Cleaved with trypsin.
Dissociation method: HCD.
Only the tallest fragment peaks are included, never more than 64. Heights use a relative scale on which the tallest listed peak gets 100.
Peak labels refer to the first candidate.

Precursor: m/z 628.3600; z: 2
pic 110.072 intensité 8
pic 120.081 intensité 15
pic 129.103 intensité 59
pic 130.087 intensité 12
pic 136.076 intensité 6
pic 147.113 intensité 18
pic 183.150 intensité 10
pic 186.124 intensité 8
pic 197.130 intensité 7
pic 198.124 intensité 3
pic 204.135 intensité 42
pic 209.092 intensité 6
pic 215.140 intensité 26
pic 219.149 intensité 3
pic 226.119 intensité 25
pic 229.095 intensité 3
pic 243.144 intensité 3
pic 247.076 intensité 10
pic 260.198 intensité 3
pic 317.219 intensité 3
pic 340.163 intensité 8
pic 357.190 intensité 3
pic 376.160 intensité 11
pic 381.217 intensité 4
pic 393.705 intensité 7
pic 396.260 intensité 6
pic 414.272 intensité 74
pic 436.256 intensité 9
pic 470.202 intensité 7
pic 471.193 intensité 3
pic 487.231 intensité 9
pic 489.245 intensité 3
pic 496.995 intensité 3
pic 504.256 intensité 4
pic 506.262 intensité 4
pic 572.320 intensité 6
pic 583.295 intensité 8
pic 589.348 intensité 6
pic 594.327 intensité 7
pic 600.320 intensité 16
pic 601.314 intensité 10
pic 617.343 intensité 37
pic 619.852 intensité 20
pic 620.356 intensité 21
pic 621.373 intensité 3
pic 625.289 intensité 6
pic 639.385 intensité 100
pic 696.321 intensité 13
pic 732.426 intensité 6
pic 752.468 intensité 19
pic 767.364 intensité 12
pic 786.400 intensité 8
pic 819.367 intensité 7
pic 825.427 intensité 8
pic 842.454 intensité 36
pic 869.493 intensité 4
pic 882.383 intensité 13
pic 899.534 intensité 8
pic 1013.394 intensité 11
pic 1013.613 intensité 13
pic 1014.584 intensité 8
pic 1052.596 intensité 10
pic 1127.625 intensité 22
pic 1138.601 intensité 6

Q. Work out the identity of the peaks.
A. 147.11 -> y(1) +K, 204.14 -> y(2) +G, 317.22 -> y(3) +I, 414.27 -> y(4) +P, 639.39 -> y(6) +PQ, 752.47 -> y(7) +I, 899.53 -> y(8) +F, 1127.63 -> y(10) +NN, 243.14 -> b(2) +KN, 357.19 -> b(3) +N, 504.26 -> b(4) +F, 617.34 -> b(5) +I, 842.45 -> b(7) +PQ, 1052.60 -> b(9) +PI, 129.10 -> y(1)-H2O, 130.09 -> y(1)-NH3, 186.12 -> y(2)-H2O, 396.26 -> y(4)-H2O, 226.12 -> b(2)-NH3, 340.16 -> b(3)-NH3, 487.23 -> b(4)-NH3, 600.32 -> b(5)-NH3, 825.43 -> b(7)-NH3, 589.35 -> a(5), 619.85 -> prec-NH3^2, 229.10 -> int NN, 376.16 -> int NNF, 436.26 -> int IPQP, 489.25 -> int NNFI, 120.08 -> F immonium, 620.36 -> prec-NH3^2 13C

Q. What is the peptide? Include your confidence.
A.
  KNNFIPQPIGK (0.90)

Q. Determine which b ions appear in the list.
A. b2, b3, b4, b5, b7 and b9.

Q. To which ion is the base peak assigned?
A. The peak at m/z 639.385 is y(6): the last 6 residues (PQPIGK), charge 1+.